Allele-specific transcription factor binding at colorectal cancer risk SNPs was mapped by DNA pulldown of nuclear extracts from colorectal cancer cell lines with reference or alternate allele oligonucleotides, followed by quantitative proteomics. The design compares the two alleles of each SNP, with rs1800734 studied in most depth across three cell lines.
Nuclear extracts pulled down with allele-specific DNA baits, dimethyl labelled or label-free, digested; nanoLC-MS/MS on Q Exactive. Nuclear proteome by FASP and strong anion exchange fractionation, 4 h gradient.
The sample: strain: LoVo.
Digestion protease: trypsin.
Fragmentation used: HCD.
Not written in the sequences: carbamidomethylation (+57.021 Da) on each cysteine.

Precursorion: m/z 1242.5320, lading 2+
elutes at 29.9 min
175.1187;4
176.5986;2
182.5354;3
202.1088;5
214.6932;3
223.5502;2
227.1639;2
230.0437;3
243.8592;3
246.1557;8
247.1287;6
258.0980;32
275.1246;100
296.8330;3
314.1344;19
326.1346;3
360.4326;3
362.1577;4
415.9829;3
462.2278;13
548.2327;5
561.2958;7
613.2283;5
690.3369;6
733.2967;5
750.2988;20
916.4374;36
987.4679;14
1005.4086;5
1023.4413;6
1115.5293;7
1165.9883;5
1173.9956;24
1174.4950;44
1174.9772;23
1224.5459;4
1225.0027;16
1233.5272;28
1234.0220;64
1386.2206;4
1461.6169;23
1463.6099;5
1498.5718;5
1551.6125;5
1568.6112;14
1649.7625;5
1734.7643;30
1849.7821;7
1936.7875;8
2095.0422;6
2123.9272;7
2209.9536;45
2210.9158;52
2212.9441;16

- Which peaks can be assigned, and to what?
  175.1187 y1 | 246.1557 y2 | 247.1287 a2 | 275.1246 b2 | 362.1577 b3 | 462.2278 y4 | 548.2327 b4 | 561.2958 y5 | 690.3369 y6 | 750.2988 b6 | 916.4374 y8 | 987.4679 y9 | 1005.4086 b9-18 | 1023.4413 b9 | 1115.5293 y10 | 1173.9956 y21^2 | 1174.4950 y21^2+i | 1233.5272 precursor-18^2 | 1234.0220 precursor-17^2 | 1461.6169 y13 | 1551.6125 b14-17 | 1568.6112 b14 | 1734.7643 y16 | 1849.7821 y17 | 1936.7875 y18 | 2209.9536 y20

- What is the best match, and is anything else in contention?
  1) HHSWSDSSVGCEQAPEEVSEAR, 0.99